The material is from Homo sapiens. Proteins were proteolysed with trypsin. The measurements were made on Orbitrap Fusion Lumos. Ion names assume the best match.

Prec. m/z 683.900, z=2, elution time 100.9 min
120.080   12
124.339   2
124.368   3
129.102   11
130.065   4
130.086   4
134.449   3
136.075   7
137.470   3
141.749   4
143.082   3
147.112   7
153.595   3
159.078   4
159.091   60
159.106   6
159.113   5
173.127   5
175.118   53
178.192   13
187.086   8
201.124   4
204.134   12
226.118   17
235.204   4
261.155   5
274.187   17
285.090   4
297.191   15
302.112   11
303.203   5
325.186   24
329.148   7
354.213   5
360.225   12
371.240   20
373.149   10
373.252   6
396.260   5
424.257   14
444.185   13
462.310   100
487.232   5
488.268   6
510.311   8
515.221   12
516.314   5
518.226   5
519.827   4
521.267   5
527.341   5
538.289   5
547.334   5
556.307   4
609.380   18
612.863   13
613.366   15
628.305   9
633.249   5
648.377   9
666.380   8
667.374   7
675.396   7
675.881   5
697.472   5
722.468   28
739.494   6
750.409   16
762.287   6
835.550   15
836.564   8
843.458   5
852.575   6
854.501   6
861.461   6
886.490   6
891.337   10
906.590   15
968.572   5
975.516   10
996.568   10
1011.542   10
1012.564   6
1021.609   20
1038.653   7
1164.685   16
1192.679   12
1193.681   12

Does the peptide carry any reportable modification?
No, there is none to report.

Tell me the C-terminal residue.
Arginine, R.

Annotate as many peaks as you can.
y_1 +R: 175.118
y_2 +V: 274.187
y_3 +P: 371.240
y_4 +R: 527.341
y_6 +IV: 739.494
y_7 +L: 852.575
y_8²⁺ +A: 462.310
y_9 +D: 1038.653
y_9²⁺: 519.827
y_10²⁺ +W: 612.863
y_11²⁺ +A: 648.377
b_2 +AA: 143.082
b_4 +WD: 444.185
b_5 +A: 515.221
b_6 +L: 628.305
b_9 +IVR: 996.568
b_11 +PV: 1192.679
y_3-NH3: 354.213
y_4-NH3: 510.311
y_5-NH3: 609.380
y_6-NH3: 722.468
y_7-NH3: 835.550
y_8-NH3: 906.590
y_9-NH3: 1021.609
a_5: 487.232
a_9: 968.572
a_11: 1164.685
prec-NH3²⁺: 675.396
WD internal: 302.112
AWD internal: 373.149
imm. W: 159.091
y_10²⁺ iso1: 613.366
b_11 iso1: 1193.681

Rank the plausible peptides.
AAWDALIVRPVR
Confidence: 99%